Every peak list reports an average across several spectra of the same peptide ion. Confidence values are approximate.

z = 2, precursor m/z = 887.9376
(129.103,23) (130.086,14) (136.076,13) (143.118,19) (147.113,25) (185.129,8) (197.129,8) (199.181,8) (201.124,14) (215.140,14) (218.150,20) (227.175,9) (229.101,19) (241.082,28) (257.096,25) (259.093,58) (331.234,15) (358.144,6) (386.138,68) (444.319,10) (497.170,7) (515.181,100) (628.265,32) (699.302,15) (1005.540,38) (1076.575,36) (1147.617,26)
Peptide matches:
* C[Pyro-carbamidomethyl]LEELAAGNNEFLLAK (prob. 99%)
PTMs: cyclised carbamidomethylation on C1
Theoretical neutral mass: 1773.8607 Da
Bonds covered: 10 of 15
Residues the ladder does not order: C1-L2, G8-F12
Peak annotations:
  129.103 y1-H2O
  130.086 y1-NH3
  147.113 y1
  185.129 int LA
  199.181 int LL-CO
  201.124 y2-NH3
  218.150 y2
  227.175 int LL
  229.101 a2
  241.082 int EE-H2O
  257.096 b2
  259.093 int EE
  331.234 y3
  358.144 a3
  386.138 b3
  444.319 y4
  497.170 b4-H2O
  515.181 b4
  628.265 b5
  699.302 b6
  1005.540 y9
  1076.575 y10
  1147.617 y11

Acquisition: In terms of species, the sample is from Escherichia coli. Fragmentation was carried out by HCD.